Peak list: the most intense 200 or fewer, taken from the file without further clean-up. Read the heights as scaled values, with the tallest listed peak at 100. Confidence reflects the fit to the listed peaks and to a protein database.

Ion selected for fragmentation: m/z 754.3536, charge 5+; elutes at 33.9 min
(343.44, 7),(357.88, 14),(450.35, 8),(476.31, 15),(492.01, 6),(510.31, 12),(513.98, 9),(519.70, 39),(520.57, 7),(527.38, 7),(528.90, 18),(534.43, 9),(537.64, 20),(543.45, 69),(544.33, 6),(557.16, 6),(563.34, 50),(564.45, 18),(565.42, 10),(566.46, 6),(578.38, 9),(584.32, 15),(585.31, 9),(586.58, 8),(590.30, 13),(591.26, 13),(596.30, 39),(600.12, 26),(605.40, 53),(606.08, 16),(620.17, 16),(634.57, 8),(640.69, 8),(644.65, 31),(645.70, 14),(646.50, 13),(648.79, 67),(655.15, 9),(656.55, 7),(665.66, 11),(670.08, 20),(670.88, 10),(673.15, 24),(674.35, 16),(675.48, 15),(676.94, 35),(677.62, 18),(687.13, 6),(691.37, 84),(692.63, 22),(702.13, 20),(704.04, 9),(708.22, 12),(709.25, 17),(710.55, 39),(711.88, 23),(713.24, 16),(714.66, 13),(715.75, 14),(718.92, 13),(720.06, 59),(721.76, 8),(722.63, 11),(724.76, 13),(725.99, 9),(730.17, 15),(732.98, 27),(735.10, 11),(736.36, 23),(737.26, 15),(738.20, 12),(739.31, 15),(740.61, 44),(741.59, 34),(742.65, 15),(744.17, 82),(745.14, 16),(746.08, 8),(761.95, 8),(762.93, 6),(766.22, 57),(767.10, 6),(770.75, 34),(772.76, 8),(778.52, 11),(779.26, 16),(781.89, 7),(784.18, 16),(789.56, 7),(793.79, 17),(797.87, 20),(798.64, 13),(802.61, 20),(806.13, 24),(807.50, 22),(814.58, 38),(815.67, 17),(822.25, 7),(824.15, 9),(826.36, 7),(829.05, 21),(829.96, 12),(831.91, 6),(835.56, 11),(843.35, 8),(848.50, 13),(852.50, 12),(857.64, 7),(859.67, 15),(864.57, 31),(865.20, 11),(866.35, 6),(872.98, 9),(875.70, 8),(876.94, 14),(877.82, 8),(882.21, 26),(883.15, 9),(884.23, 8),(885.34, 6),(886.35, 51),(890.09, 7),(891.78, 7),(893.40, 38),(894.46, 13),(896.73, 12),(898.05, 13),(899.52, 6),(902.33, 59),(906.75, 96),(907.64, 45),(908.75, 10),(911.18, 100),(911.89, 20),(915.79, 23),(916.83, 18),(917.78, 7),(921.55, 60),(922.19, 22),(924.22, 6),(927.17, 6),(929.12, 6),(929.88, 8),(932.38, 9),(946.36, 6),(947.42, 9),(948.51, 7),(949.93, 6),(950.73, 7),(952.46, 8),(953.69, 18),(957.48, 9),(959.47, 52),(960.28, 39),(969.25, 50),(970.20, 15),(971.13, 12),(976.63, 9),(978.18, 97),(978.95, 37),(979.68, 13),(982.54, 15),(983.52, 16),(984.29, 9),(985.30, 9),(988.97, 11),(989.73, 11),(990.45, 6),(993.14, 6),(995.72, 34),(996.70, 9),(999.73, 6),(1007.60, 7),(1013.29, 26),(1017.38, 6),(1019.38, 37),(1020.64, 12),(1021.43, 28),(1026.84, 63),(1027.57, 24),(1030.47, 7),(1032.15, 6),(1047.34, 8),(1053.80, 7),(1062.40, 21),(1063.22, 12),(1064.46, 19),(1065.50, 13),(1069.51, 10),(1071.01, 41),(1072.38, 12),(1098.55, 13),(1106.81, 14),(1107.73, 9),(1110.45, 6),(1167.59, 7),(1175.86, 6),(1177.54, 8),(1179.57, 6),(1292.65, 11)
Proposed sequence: KVDSFHANTQYQHAWPLLSHDDLGNSDQSNNTK (0.99)
Monoisotopic mass: 3766.7360 Da; Precursor error: -1.2 ppm; Intensity explained: 17%; Source protein: Uncharacterized protein (Tb11.02.3180, Q385L8); Protein positions: 52-84; Species: Trypanosoma brucei; Observed mass: 3766.732 Da
What each peak is: 476.31 (y4), 563.34 (y5), 691.37 (y6), 893.40 (y8), 1007.60 (y9), 1064.46 (y10), 1177.54 (y11), 1292.65 (y12), 872.98 (y16++), 978.18 (y18++), 1071.01 (y19++), 1106.81 (y20++), 899.52 (b8), 710.55 (b12++), 814.58 (b14++), 902.33 (b23+++), 959.47 (b25+++), 990.45 (y9-NH3), 564.45 (y5 isotope), 894.46 (y8 isotope), 1065.50 (y10 isotope)

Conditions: Source organism: Trypanosoma brucei brucei TREU927. Recorded for this sample: strain: TREU927; material: affinity-purified mitoribosomal small subunit assembly intermediate. Digest: trypsin. Acquired on LTQ Orbitrap Elite. Fragment tolerance: 0.5 m/z.